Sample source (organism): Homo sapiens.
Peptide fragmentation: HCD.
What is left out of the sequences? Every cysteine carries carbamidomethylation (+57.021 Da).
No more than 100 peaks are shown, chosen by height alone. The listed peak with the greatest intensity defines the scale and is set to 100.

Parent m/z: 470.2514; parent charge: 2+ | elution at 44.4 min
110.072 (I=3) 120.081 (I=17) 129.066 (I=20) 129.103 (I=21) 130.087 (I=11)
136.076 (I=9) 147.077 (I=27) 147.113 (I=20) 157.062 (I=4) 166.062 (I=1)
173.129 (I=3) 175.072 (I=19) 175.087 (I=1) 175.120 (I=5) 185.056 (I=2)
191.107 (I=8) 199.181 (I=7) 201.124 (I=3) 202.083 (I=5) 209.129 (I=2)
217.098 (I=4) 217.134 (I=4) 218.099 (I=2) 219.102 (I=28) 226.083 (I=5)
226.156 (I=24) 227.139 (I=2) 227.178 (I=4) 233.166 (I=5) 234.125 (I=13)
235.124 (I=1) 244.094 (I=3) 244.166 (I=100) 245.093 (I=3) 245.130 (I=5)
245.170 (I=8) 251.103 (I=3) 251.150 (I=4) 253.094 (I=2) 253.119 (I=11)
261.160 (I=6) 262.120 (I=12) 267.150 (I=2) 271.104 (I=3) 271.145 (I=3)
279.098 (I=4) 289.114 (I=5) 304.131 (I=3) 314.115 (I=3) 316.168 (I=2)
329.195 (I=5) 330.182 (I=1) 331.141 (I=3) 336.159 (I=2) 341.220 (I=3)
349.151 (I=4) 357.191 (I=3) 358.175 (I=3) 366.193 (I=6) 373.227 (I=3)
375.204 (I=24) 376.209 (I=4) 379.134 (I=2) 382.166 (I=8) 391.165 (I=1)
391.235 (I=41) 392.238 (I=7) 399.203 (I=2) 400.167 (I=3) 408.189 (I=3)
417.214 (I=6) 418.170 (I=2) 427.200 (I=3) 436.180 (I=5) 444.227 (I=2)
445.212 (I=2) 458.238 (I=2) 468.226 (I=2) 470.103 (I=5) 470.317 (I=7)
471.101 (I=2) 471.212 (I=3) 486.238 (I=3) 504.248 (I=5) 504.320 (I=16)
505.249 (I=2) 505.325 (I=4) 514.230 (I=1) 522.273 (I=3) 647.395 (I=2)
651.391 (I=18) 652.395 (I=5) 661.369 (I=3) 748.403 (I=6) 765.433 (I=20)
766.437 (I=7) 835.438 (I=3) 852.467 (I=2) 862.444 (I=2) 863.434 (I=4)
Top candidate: SSNFLFPK
Probability: 0.99
Chemical formula: C45H66N10O12
Monoisotopic mass: 938.4862 Da
Error: +2.2 ppm
Matched intensity: 67%
Bonds covered: 7 of 7
Protein's organism: Homo sapiens
Observed mass: 938.488 Da
Assigned peaks: y1 (147.11) | y2 (244.17) | y3 (391.24) | y4 (504.32) | y5 (651.39) | y6 (765.43) | y7 (852.47) | b2 (175.07) | b3 (289.11) | b4 (436.18) | y1-H2O (129.10) | y1-NH3 (130.09) | y2-H2O (226.16) | y2-NH3 (227.14) | y3-H2O (373.23) | y6-NH3 (748.40) | y7-NH3 (835.44) | b2-H2O (157.06) | b3-H2O (271.10) | b4-H2O (418.17) | a2 (147.08) | a4 (408.19) | int SN (202.08) | int FP-CO (217.13) | int FL-CO (233.17) | int NF-CO (234.13) | int FP (245.13) | int FL (261.16) | int NF (262.12) | int SNF-H2O (331.14) | int SNF (349.15) | int NFL (375.20) | int NFLF (522.27) | immonium F (120.08) | y2 M+1 (245.17) | int NFL M+1 (376.21) | y3 M+1 (392.24) | y4 M+1 (505.33) | y5 M+1 (652.40) | y6 M+1 (766.44)